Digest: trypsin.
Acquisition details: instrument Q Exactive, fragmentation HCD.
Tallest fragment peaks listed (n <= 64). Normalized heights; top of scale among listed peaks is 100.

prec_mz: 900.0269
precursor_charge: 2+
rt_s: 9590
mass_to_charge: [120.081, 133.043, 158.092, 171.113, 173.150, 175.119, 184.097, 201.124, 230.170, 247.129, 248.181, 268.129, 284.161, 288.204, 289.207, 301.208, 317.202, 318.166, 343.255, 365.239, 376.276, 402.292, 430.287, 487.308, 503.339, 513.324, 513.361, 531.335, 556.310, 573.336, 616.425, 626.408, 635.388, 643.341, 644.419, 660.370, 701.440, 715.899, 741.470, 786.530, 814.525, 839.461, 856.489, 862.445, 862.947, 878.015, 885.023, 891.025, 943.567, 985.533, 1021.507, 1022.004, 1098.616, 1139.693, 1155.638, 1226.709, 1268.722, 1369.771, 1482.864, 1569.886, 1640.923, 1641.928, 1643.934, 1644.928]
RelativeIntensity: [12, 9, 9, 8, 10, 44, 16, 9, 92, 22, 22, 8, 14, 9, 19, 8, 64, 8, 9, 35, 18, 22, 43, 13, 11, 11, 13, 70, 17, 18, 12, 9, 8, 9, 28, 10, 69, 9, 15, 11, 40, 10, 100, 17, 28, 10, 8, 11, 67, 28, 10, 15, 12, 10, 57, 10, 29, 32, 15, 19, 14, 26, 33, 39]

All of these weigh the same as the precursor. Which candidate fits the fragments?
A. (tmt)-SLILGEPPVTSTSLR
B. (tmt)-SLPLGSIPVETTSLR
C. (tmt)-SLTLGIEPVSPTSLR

Choose C, (tmt)-SLTLGIEPVSPTSLR.

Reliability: 99%
Peak assignments:
175.119 y1
288.204 y2
573.336 y5
660.370 y6
856.489 y8
985.533 y9
1098.616 y10
1155.638 y11
1268.722 y12
1369.771 y13
1482.864 y14
317.202 b1
430.287 b2
531.335 b3
644.419 b4
701.440 b5
814.525 b6
943.567 b7
1139.693 b9
1226.709 b10
158.092 y1-NH3
556.310 y5-NH3
643.341 y6-NH3
839.461 y8-NH3
513.324 b3-H2O
626.408 b4-H2O
289.207 a1
402.292 a2
503.339 a3
616.425 a4
786.530 a6
891.025 p-H2O^2
171.113 int(LG)
201.124 int(SL)
284.161 int(PVS)
230.170 intact tag